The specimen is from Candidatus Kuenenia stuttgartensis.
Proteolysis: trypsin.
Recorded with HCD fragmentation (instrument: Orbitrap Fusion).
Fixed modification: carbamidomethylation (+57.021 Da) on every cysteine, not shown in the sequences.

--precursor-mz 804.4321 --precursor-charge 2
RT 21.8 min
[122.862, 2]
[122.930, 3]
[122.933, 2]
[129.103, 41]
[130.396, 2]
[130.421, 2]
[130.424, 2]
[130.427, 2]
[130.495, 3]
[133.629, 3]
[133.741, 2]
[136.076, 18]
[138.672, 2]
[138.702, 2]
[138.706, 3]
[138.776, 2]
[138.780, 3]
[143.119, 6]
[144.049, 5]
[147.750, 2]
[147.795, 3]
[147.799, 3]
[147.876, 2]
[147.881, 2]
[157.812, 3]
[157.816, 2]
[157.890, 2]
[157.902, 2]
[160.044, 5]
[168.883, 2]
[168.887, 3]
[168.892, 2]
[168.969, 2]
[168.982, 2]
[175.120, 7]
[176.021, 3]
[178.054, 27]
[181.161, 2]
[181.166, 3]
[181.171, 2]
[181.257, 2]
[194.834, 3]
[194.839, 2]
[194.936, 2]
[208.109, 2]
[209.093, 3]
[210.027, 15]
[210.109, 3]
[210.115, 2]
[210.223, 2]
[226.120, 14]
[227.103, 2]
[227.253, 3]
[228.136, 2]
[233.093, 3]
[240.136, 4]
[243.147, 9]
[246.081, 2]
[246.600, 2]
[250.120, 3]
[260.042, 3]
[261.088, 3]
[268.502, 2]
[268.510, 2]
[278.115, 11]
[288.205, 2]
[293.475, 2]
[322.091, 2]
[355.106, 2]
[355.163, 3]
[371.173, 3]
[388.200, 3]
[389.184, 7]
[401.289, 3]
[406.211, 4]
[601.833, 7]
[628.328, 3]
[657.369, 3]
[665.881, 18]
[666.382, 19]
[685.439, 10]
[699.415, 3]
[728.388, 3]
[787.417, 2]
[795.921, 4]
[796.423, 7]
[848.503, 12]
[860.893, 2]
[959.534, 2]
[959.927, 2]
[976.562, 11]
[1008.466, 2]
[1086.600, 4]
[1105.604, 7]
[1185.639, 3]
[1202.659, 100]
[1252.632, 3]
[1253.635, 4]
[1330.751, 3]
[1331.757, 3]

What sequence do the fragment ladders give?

The precursor, m/z 804.4321 with charge state 2+, has neutral mass 1606.850 Da.

y ions, from the C-terminus, starting at water plus a proton (19.018):
y1 175.120: +156.102 = R
y2 288.205: +113.085 = L/I
y3 401.289: +113.084 = L/I
y(n) 685.439: +284.150 = maybe Q + R; order not shown
y(n) 848.503: +163.064 = Y
y(n) 976.562: +128.059 = Q
y(n) 1105.604: +129.042 = E
y(n) 1202.659: +97.055 = P
y(n) 1330.751: +128.092 = K
Last y ion to whole peptide (MH+): 277.11 = maybe N + Y; order not shown

b series from the N-terminal end, starting value H+ (1.007):
b2 278.115: +277.108 = maybe N + Y; order not shown
b3 406.211: +128.096 = K

Sequence with mass gaps: (277.108 Da)KPEQY(284.150 Da)LLR. I and L are not distinguished.

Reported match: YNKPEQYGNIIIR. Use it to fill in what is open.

YN accounts for the 277.108 gap (calc. 277.106).
GNI accounts for the 284.150 gap (calc. 284.148).
Calculated mass 1606.847 Da; observed 1606.850 Da.

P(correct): 99%
Peak annotations: imm. Y = 136.076; y(1)+ = 175.120; internal PE-H2O = 209.093; internal PE = 227.103; internal NI = 228.136; internal NK = 243.147; a(2)+ = 250.120; b(2)-NH3+ = 261.088; b(2)+ = 278.115; y(2)+ = 288.205; internal PEQ = 355.163; b(3)-H2O+ = 388.200; b(3)-NH3+ = 389.184; y(3)+ = 401.289; b(3)+ = 406.211; y(10)++ = 601.833; y(11)-NH3++ = 657.369; y(11)++ = 665.881; y(11)++ 13C = 666.382; y(6)+ = 685.439; prec-NH3++ = 795.921; y(7)+ = 848.503; y(8)-NH3+ = 959.534; y(8)+ = 976.562; y(9)+ = 1105.604; y(10)-NH3+ = 1185.639; y(10)+ = 1202.659; y(11)+ = 1330.751; y(11)+ 13C = 1331.757